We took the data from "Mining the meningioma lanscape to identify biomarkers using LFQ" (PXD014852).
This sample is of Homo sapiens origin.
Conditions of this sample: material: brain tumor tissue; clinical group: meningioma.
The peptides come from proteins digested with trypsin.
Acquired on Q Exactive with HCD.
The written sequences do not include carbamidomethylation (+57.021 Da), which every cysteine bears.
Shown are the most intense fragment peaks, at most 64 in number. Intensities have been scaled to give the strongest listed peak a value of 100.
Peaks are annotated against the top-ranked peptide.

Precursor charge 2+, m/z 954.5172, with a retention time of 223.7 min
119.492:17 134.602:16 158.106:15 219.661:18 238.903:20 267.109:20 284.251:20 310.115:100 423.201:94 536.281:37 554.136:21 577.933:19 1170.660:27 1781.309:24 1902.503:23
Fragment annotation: y10 1170.660, b2 +[Carbamyl]-EH 310.115, b3 +L 423.201, b4 +L 536.281
Sequence: [Carbamyl]-EHLLMALADLDELLIR (40%)